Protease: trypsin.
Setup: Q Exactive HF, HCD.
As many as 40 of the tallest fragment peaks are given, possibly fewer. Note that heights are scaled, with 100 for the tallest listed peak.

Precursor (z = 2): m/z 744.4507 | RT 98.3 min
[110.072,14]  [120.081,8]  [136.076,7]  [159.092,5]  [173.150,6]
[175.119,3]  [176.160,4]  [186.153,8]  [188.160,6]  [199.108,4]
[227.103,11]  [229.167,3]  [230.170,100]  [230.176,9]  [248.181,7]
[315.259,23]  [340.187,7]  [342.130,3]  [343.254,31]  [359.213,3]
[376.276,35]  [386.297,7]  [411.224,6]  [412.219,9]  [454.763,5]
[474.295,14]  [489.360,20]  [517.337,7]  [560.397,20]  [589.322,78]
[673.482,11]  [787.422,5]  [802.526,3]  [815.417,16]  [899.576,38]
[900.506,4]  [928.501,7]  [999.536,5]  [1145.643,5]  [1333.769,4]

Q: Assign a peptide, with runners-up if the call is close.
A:
#1 (tmt)-IMDPEIALK(tmt), almost certain, 99%

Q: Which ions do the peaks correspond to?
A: 199.108 (PE-CO internal), 227.103 (PE internal), 230.170 (intact tag), 315.259 (a_1), 340.187 (PEI internal), 342.130 (DPE internal), 343.254 (b_1), 376.276 (y_1), 411.224 (PEIA internal), 474.295 (b_2), 489.360 (y_2), 560.397 (y_3), 589.322 (b_3), 673.482 (y_4), 787.422 (a_5), 802.526 (y_5), 815.417 (b_5), 899.576 (y_6), 900.506 (a_6), 928.501 (b_6), 999.536 (b_7), 1145.643 (y_8)

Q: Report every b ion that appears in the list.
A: b1, b2, b3, b5, b6 and b7.

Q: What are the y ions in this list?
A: y1, y2, y3, y4, y5, y6 and y8.

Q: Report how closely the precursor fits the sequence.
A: The mass error is +2.3 ppm, as the calculated m/z is 744.4490.